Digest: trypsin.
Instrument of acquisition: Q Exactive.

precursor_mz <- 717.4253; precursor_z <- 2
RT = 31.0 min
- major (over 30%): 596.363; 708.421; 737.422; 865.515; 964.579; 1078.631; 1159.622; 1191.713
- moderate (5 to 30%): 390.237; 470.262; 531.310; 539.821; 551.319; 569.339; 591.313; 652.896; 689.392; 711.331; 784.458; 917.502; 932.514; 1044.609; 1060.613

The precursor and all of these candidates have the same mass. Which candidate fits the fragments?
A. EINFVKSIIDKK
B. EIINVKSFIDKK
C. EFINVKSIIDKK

B - EIINVKSFIDKK. How many b and y ions match? 6 for A, 14 for B and 4 for C.

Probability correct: 99%
Peak assignments: 390.237 [y3]; 470.262 [b4]; 531.310 [y9-NH3^2]; 539.821 [y9^2]; 551.319 [b5-H2O]; 569.339 [b5]; 596.363 [y10^2]; 652.896 [y11^2]; 708.421 [prec-H2O^2]; 737.422 [y6]; 784.458 [b7]; 865.515 [y7]; 964.579 [y8]; 1044.609 [b9]; 1060.613 [y9-H2O]; 1078.631 [y9]; 1159.622 [b10]; 1191.713 [y10]